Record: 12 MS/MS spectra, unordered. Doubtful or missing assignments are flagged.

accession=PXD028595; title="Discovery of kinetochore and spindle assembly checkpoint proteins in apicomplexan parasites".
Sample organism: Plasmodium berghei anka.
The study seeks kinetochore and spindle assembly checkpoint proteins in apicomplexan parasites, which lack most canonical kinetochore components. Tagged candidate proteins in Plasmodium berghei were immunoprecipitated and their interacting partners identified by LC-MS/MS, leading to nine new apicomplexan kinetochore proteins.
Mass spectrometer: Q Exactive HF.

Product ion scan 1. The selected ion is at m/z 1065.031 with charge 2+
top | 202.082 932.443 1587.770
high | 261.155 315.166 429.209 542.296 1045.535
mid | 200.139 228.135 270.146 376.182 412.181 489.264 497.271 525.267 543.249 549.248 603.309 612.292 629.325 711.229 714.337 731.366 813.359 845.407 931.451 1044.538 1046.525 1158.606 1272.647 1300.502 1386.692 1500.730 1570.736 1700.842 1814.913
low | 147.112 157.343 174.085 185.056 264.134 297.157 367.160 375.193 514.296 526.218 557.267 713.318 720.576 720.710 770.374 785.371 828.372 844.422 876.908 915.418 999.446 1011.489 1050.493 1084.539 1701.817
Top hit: SNINISNNNILSNQNLN(+0.98)NK, 90% / SNINISNNNILSNQNLNN(+0.98)K, 5%
Ion assignments (best match): y1+ (147.112) | y2+ (261.155) | y3+ (376.182) | y4+ (489.264) | y5+ (603.309) | y6+ (731.366) | y7+ (845.407) | y8+ (932.443) | y9+ (1045.535) | y10+ (1158.606) | y11+ (1272.647) | y12+ (1386.692) | y13+ (1500.730) | y14+ (1587.770) | y15+ (1700.842) | y16+ (1814.913) | b2+ (202.082) | b3+ (315.166) | b4+ (429.209) | b5+ (542.296) | b6+ (629.325) | b10+ (1084.539) | y6-NH3+ (714.337) | y7-NH3+ (828.372) | y8-NH3+ (915.418) | y14-NH3+ (1570.736) | y14-H2O++ (785.371) | b2-NH3+ (185.056) | b3-H2O+ (297.157) | b4-NH3+ (412.181) | b5-NH3+ (525.267) | b6-NH3+ (612.292) | a2+ (174.085) | a5+ (514.296) | internal-NI-CO (200.139) | internal-NI (228.135) | y9+ 13C (1046.525) | y15+ 13C (1701.817)

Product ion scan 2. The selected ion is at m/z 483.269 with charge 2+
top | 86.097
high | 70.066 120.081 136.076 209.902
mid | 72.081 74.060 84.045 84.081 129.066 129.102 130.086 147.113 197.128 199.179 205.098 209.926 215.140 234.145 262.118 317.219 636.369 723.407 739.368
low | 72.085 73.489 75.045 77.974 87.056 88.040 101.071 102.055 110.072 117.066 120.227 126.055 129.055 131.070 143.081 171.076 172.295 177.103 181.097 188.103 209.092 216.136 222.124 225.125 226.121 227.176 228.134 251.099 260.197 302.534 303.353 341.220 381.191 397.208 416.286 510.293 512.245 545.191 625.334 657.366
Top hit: ILNN(+0.98)LYSK, 95%
Ion assignments: y1+ (147.113) | y2+ (234.145) | y3+ (397.208) | y4+ (510.293) | y6+ (739.368) | b2+ (227.176) | b3+ (341.220) | y1-H2O+ (129.102) | y1-NH3+ (130.086) | y2-H2O+ (216.136) | a2+ (199.179) | K-NH3 immonium (84.081) | L/I immonium (86.097) | N immonium (87.056) | Y immonium (136.076)

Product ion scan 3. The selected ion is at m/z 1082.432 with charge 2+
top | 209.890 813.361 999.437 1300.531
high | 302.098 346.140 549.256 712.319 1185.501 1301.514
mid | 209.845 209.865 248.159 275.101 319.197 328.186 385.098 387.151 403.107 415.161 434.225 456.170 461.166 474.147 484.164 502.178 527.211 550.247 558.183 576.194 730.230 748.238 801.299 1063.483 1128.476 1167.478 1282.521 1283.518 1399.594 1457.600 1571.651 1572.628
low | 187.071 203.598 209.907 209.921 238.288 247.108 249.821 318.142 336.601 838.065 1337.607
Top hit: QYAN(+0.98)DN(+0.98)GVDGEWTYDDATK, 40% / Q(+0.98)YANDN(+0.98)GVDGEWTYDDATK, 35% / Q(+0.98)YAN(+0.98)DNGVDGEWTYDDATK, 20%
Ion assignments (best match): y2+ (248.159) | y3+ (319.197) | y4+ (434.225) | y5+ (549.256) | y6+ (712.319) | y7+ (813.361) | y8+ (999.437) | y9+ (1128.476) | y10+ (1185.501) | y11+ (1300.531) | y12+ (1399.594) | y14+ (1571.651) | y10-H2O+ (1167.478) | y11-H2O+ (1282.521) | y11-NH3+ (1283.518) | b2-NH3+ (275.101) | b3-NH3+ (346.140) | b4-NH3+ (461.166) | b5-NH3+ (576.194) | b7-NH3+ (748.238) | internal-AN(+0.98) (187.071) | internal-AN(+0.98)D (302.098) | internal-DN(+0.98)GV (387.151) | internal-N(+0.98)DN(+0.98)G (403.107) | y11+ 13C (1301.514)

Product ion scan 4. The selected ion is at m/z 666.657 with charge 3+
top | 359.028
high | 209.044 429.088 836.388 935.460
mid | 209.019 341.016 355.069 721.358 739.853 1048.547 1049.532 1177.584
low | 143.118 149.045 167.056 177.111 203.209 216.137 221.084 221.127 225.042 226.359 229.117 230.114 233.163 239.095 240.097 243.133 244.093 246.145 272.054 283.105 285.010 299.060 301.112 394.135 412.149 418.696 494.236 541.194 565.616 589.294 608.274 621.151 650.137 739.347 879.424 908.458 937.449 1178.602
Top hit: none found

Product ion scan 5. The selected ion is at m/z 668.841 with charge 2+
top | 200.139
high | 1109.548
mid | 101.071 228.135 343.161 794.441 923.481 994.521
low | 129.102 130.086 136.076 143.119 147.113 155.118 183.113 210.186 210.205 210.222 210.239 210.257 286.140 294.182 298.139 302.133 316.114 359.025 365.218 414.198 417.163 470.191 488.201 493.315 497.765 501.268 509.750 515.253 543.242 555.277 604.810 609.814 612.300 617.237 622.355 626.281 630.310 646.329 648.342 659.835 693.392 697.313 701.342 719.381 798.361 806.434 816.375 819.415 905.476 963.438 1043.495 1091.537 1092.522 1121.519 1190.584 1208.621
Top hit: no confident match

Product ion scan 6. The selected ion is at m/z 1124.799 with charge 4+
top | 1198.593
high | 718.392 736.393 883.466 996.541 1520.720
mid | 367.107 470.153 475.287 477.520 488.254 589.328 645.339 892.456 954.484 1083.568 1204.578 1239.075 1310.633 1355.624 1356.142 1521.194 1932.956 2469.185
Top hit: unknown

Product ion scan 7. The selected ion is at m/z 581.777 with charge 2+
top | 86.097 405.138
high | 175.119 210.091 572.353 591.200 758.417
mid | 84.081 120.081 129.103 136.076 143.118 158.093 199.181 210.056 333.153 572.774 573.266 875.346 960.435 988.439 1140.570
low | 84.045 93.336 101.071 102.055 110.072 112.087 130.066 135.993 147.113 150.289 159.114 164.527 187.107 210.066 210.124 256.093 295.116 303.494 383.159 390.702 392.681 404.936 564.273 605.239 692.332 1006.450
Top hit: none found

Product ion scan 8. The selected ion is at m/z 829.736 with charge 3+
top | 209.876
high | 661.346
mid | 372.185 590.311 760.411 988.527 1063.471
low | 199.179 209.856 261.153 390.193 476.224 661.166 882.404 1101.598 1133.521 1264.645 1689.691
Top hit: not identified

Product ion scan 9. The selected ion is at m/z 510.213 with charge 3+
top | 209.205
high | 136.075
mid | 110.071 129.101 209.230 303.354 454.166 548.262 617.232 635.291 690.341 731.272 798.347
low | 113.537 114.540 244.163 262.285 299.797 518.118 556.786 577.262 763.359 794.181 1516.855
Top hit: unidentified

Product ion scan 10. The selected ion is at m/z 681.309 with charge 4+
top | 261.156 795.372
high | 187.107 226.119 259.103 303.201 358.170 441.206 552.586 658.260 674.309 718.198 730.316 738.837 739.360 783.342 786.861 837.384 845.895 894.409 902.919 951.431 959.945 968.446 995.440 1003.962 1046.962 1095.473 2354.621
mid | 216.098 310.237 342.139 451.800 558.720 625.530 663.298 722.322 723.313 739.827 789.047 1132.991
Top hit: VSGNTGNSSNNTLENHQNN(+0.98)NNHINK, 45% / VSGNTGNSSNNTLENHQNNNN(+0.98)HINK, 20% / VSGNTGNSSNNTLENHQNNN(+0.98)NHINK, 15% / VSGNTGNSSNNTLENHQN(+0.98)NNNHINK, 10%
Ion assignments (best match): y2+ (261.156) | y8+ (968.446) | y11++ (674.309) | y12++ (738.837) | y13++ (795.372) | y14++ (845.895) | y15++ (902.919) | y16++ (959.945) | y18++ (1046.962) | b2+ (187.107) | b4+ (358.170) | y7-NH3+ (837.384) | y8-NH3+ (951.431) | y12-NH3++ (730.316) | y13-NH3++ (786.861) | y15-NH3++ (894.409) | y19-NH3++ (1095.473) | b3-H2O+ (226.119) | b5-H2O+ (441.206) | internal-NT (216.098) | internal-SGN (259.103)

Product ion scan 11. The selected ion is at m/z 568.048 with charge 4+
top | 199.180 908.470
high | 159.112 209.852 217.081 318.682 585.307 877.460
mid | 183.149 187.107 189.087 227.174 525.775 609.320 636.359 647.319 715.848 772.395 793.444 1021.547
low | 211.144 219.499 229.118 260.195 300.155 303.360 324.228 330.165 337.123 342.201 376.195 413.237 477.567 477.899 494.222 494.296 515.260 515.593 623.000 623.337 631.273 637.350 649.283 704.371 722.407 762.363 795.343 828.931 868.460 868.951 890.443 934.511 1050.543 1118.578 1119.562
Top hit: SVSELPILHQDWLN(+0.98)GRTFR, 99%
Ion assignments: y5+ (636.359) | y5++ (318.682) | y6++ (376.195) | y8+ (1050.543) | y8++ (525.775) | y10++ (647.319) | y11++ (715.848) | y11+++ (477.567) | y12++ (772.395) | y12+++ (515.260) | y13++ (828.931) | y14++ (877.460) | y14+++ (585.307) | y15+++ (623.000) | b2+ (187.107) | y14-H2O++ (868.460) | y14-NH3++ (868.951) | a2+ (159.112) | internal-LPI (324.228) | internal-SEL (330.165) | internal-PILHQD (704.371) | y11+++ 13C (477.899) | y12+++ 13C (515.593) | y15+++ 13C (623.337)

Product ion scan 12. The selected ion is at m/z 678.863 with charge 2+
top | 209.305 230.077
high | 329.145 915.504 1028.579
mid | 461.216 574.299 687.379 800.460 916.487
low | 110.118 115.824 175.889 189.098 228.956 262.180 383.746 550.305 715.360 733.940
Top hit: DNVIDILIC(+57.02)GPK, 99%
Ion assignments: y4+ (461.216) | y5+ (574.299) | y6+ (687.379) | y7+ (800.460) | y8+ (915.504) | y9+ (1028.579) | b2+ (230.077) | b3+ (329.145)